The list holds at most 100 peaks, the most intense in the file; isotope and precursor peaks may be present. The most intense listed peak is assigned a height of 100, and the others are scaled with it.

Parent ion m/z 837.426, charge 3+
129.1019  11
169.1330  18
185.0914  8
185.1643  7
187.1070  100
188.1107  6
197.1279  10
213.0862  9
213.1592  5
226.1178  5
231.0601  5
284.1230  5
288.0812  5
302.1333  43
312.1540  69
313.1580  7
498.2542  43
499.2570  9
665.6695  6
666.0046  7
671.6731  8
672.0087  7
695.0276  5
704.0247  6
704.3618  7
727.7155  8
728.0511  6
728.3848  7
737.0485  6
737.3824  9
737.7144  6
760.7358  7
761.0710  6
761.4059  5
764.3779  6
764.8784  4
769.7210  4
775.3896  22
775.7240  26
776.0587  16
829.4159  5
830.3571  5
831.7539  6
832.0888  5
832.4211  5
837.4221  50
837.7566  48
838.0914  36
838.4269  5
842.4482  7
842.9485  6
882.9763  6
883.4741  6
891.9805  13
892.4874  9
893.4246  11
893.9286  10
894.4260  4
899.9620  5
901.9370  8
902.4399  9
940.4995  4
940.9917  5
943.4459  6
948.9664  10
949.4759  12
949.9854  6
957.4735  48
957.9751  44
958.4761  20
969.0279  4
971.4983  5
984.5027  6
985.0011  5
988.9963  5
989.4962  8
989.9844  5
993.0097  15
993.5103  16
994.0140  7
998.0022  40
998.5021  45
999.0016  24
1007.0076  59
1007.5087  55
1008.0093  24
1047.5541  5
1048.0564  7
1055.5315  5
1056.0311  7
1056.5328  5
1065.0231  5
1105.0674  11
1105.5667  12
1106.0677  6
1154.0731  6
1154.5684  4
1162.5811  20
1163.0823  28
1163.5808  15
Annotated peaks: 187.1070 y2+ | 302.1333 y3+ | 498.2542 y5+ | 969.0279 y17++ | 760.7358 y21+++ | 231.0601 b2+ | 288.0812 b3+ | 830.3571 b8+ | 943.4459 b9+ | 764.3779 b13++ | 893.4246 b16++ | 957.4735 b17++ | 1007.0076 b18++ | 1055.5315 b19++ | 1105.0674 b20++ | 1162.5811 b21++ | 284.1230 y3-H2O+ | 948.9664 b17-NH3++ | 998.0022 b18-H2O++ | 1154.0731 b21-NH3++ | 831.7539 parent-NH3+++ | 837.4221 parent+++ | 169.1330 internal VP-CO | 185.0914 internal DP-CO | 197.1279 internal VP | 213.0862 internal DP | 312.1540 internal PVD | 188.1107 y2+ 13C | 313.1580 internal PVD 13C | 499.2570 y5+ 13C | 761.0710 y21+++ 13C | 761.4059 y21+++ 13C2 | 764.8784 b13++ 13C | 832.0888 parent-NH3+++ 13C | 832.4211 parent-NH3+++ 13C2 | 837.7566 parent+++ 13C | 838.0914 parent+++ 13C2 | 838.4269 parent+++ 13C3 | 893.9286 b16++ 13C | 894.4260 b16++ 13C2 | 949.4759 b17-NH3++ 13C | 949.9854 b17-NH3++ 13C2 | 957.9751 b17++ 13C | 958.4761 b17++ 13C2 | 998.5021 b18-H2O++ 13C | 999.0016 b18-H2O++ 13C2 | 1007.5087 b18++ 13C | 1008.0093 b18++ 13C2 | 1056.0311 b19++ 13C | 1056.5328 b19++ 13C2 | 1105.5667 b20++ 13C | 1106.0677 b20++ 13C2 | 1154.5684 b21-NH3++ 13C | 1163.0823 b21++ 13C | 1163.5808 b21++ 13C2
Rank 1: DDGTGQKQIWRIEGSNKVPVDPA
Confidence in the match: very strong
Modified residues: none
Elemental formula: C108H172N32O37
Neutral mass: 2509.256 Da

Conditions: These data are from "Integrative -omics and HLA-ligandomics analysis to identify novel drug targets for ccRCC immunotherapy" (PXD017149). The sample comes from Homo sapiens. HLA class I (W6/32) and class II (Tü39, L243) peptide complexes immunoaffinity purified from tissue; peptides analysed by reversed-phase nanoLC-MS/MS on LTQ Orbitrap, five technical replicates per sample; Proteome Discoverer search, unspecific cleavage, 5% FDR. No protease was added before measurement. Data were collected with HCD fragmentation on LTQ Orbitrap.